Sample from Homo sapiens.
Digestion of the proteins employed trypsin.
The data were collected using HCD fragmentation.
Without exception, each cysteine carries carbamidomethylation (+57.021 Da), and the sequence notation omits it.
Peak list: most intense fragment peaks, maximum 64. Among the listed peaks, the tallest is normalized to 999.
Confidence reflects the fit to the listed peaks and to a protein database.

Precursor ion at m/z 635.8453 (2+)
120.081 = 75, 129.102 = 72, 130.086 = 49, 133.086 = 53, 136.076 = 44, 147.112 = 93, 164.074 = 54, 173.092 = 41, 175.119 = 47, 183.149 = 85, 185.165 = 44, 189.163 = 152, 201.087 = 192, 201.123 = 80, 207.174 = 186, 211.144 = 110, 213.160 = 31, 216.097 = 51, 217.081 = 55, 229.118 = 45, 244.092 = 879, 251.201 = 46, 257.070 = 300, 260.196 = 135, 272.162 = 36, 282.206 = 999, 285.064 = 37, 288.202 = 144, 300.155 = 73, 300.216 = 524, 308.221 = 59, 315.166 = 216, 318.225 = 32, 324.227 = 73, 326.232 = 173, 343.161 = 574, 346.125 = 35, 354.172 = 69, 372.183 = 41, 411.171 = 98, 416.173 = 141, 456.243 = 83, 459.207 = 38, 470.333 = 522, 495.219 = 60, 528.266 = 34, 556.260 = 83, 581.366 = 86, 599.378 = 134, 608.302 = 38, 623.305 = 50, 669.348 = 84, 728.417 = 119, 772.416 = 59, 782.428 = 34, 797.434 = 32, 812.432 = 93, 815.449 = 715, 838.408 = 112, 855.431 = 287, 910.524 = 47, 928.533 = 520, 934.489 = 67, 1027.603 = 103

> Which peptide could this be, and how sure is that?
[+43.0058]-AEVLSEEPILK [0.99]

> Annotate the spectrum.
147.112: y1 | 260.196: y2 | 470.333: y4 | 599.378: y5 | 728.417: y6 | 815.449: y7 | 928.533: y8 | 1027.603: y9 | 244.092: b2 | 343.161: b3 | 456.243: b4 | 129.102: y1-H2O | 130.086: y1-NH3 | 581.366: y5-H2O | 797.434: y7-H2O | 910.524: y8-H2O | 216.097: a2 | 315.166: a3 | 183.149: internal-PI-CO | 185.165: internal-VL-CO | 201.123: internal-LS | 211.144: internal-PI | 213.160: internal-VL | 217.081: internal-SE | 229.118: internal-EV | 324.227: internal-PIL | 346.125: internal-SEE | 459.207: internal-LSEE

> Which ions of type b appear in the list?
b2, b3 and b4.